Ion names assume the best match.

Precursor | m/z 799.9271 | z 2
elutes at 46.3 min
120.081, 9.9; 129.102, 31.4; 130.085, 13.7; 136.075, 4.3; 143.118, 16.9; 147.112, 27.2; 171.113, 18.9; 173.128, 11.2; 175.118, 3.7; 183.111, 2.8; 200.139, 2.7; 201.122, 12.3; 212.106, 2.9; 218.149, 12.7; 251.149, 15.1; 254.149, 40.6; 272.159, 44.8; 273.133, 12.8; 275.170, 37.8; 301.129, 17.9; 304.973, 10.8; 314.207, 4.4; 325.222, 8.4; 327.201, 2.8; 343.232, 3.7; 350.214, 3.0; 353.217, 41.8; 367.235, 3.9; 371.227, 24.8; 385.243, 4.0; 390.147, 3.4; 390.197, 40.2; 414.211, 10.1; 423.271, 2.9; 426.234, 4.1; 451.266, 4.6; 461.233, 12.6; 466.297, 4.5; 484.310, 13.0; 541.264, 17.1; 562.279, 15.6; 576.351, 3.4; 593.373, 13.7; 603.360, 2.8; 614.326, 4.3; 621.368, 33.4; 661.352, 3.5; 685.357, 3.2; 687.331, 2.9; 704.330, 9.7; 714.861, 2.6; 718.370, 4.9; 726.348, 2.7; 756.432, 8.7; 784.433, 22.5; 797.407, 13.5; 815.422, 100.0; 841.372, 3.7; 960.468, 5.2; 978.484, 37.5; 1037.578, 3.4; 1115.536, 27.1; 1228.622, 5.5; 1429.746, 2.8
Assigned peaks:
* 147.112 = y1 +K
* 218.149 = y2 +A
* 275.170 = y3 +G
* 390.197 = y4 +N[+0.9840]
* 461.233 = y5 +A
* 562.279 = y6 +T
* 661.352 = y7 +V
* 718.370 = y8 +G
* 815.422 = y9 +P
* 978.484 = y10 +Y
* 1115.536 = y11 +H
* 1228.622 = y12 +L
* 171.113 = b2 +AV
* 272.159 = b3 +T
* 371.227 = b4 +V
* 484.310 = b5 +L
* 621.368 = b6 +H
* 784.433 = b7 +Y
* 1037.578 = b10 +PGV
* 129.102 = y1-H2O
* 130.085 = y1-NH3
* 200.139 = y2-H2O
* 201.122 = y2-NH3
* 797.407 = y9-H2O
* 960.468 = y10-H2O
* 254.149 = b3-H2O
* 353.217 = b4-H2O
* 466.297 = b5-H2O
* 603.360 = b6-H2O
* 143.118 = a2
* 343.232 = a4
* 593.373 = a6
* 756.432 = a7
* 251.149 = int LH
* 273.133 = int HY-CO
* 301.129 = int HY
* 314.207 = int TVL
* 350.214 = int VLH
* 414.211 = int LHY
* 426.234 = int PGVTA
* 451.266 = int TVLH
* 136.075 = immonium Y
Putative peptide: AVTVLHYPGVTAN[+0.9840]GAK
Estimated confidence: confident, 99%
Mods: deamidation on N13 | Chemical formula: C72H115N19O22 | Error: -4.2 ppm | Share of listed intensity explained: 87% | Cleavages seen: 14 of 15 | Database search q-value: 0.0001 | Taxon: Mus musculus | Neutral mass: 1597.840 Da

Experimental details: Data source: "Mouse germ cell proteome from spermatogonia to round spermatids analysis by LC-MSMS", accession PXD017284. The sample analysed here came from Mus musculus. Experimental condition: material: male germ cells; fraction: fraction 4. Proteins were cut into peptides with trypsin. How were the spectra acquired? On Q Exactive HF, using HCD.